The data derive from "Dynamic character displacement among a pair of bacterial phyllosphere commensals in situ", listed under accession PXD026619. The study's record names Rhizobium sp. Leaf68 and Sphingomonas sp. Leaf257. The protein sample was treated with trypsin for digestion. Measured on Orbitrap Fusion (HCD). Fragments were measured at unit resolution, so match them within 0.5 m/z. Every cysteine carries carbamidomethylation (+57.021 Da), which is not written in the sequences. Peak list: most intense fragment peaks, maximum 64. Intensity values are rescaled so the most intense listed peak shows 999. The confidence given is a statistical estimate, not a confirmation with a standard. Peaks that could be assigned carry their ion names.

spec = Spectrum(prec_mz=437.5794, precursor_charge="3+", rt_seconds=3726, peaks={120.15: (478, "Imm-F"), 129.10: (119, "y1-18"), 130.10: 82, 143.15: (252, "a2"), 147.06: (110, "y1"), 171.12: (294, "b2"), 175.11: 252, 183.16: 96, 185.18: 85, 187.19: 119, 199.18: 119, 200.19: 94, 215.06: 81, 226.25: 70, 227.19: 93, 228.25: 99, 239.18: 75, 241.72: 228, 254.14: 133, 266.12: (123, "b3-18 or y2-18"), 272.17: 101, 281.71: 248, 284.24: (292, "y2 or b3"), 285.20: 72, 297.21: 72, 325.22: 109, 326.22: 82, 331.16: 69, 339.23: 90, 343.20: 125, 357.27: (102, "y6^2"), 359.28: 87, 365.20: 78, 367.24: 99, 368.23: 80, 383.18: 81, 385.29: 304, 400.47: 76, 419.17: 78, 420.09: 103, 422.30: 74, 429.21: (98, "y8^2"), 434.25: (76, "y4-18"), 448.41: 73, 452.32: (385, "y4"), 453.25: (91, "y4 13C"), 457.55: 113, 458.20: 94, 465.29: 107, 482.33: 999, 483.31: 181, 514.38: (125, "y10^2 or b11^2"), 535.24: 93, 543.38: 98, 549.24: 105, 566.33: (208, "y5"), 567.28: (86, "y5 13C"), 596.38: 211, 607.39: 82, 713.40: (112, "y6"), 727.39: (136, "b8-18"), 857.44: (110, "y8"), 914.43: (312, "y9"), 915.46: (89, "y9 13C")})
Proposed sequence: IGLLGGSFNPAHK
Estimated probability: 0.99
Elemental formula: C60H95N17O16; Monoisotopic mass: 1309.7143 Da; Bond coverage: 7 of 12; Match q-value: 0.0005; Order not shown by the fragments: I1-G2, G6-S7, P10-H12